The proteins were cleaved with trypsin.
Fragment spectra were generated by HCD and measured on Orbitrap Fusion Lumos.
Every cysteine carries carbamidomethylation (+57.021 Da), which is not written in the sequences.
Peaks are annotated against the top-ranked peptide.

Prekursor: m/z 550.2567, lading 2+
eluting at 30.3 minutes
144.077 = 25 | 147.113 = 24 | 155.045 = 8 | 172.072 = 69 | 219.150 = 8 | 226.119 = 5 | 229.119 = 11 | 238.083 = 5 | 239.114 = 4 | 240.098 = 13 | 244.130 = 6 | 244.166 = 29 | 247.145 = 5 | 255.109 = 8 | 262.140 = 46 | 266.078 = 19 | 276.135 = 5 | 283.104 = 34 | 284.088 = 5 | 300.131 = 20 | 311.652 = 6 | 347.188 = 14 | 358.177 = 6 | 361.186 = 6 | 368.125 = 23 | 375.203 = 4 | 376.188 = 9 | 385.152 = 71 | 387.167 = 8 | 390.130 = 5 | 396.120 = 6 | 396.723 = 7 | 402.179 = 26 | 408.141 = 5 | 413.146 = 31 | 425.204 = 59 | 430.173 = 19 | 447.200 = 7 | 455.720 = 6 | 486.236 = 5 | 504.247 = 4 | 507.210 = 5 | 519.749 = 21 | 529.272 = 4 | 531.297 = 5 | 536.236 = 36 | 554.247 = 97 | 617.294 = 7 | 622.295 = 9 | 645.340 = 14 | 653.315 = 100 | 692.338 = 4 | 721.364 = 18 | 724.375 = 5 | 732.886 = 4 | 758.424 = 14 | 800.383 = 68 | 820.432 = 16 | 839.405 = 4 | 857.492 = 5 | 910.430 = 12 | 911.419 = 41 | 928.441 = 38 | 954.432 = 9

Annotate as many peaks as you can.
147.113 is y1 | 262.140 is y2 | 425.204 is y3 | 554.247 is y4 | 653.315 is y5 | 800.383 is y6 | 928.441 is y7 | 172.072 is b1 | 300.131 is b2 | 447.200 is b3 | 244.130 is y2-H2O | 536.236 is y4-H2O | 910.430 is y7-H2O | 911.419 is y7-NH3 | 455.720 is y7-H2O^2 | 283.104 is b2-NH3 | 430.173 is b3-NH3 | 144.077 is a1 | 219.150 is internal FV-CO | 229.119 is internal VE | 247.145 is internal FV | 276.135 is internal QF | 358.177 is internal FVE-H2O | 375.203 is internal QFV | 376.188 is internal FVE | 390.130 is internal EYD-H2O | 408.141 is internal EYD | 504.247 is internal QFVE | 507.210 is internal VEYD

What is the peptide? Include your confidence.
[+43.0058]-QQFVEYDK (probable)